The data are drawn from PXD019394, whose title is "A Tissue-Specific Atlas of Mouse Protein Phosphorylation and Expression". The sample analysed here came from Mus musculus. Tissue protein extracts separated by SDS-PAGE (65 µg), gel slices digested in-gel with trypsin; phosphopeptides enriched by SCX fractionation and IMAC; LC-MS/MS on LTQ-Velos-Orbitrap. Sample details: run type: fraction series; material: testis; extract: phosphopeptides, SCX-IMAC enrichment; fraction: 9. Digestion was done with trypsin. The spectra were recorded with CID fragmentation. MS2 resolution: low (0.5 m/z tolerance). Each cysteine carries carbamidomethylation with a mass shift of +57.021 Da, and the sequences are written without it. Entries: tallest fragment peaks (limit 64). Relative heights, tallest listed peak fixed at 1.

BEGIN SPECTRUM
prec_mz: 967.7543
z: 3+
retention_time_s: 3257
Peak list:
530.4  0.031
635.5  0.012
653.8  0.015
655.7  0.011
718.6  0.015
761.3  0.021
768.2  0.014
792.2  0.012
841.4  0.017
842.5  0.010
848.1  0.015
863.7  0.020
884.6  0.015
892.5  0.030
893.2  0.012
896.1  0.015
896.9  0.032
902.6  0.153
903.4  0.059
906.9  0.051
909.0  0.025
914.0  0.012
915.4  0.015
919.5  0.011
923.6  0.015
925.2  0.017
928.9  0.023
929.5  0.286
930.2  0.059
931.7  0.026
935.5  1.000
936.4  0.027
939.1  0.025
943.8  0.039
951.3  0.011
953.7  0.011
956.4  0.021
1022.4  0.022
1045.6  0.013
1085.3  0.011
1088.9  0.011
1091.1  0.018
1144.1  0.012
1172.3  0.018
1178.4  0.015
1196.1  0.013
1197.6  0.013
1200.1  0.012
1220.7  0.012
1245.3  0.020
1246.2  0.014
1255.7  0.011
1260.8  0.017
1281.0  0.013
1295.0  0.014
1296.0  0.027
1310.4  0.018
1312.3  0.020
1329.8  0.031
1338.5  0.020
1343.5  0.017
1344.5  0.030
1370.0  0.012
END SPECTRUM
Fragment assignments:
ion	m/z
y8	931.7
y15(2+)	909.0
b15(2+)	929.5
precursor-H3PO4(3+)	935.5
Sequence: KSPVFS[Phospho]DEDS[Phospho]DLDFDIGKLEQQTK - medium, 65%; else KS[Phospho]PVFSDEDS[Phospho]DLDFDIGKLEQQTK - very low, 15%; else KSPVFS[Phospho]DEDSDLDFDIGKLEQQT[Phospho]K - very low, 10%
The site of the modification is ambiguous.
Species: Mus musculus